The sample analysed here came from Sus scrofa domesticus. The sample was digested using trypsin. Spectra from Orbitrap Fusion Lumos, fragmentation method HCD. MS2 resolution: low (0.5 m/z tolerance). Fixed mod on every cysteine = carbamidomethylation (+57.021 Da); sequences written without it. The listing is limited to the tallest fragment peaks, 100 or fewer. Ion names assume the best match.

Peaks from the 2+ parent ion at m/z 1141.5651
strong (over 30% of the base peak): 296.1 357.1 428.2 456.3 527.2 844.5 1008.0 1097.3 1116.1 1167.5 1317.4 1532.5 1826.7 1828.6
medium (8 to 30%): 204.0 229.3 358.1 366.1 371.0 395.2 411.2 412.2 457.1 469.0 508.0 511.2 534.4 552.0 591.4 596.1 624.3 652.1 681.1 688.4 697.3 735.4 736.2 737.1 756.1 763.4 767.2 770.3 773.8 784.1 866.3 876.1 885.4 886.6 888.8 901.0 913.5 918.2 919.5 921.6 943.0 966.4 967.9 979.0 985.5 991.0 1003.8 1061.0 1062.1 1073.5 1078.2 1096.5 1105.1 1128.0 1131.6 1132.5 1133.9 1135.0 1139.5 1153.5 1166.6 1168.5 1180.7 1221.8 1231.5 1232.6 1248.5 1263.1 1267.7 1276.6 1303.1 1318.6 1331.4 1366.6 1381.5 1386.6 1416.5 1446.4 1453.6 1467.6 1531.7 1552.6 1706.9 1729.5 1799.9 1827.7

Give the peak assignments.
y6+ 697.3 | y7+ +F 844.5 | y9+ +ND 1073.5 | y11+ +MI 1317.4 | y12+ +V 1416.5 | y13+ +D 1531.7 | y16+ +PVV 1826.7 | b2+ +ID 229.3 | b3+ +Q 357.1 | b4+ +V 456.3 | b8+ 866.3 | b10+ +VM 1096.5 | a4+ 428.2 | a6+ 624.3 | precursor-H2O++ 1132.5 | b3+ 13C 358.1 | y11+ 13C 1318.6 | y16+ 13C 1827.7

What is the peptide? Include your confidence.
* IDQVPVVDVMINDFGDQNQK(+8) (prob. 99%)

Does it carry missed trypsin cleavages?
It has none.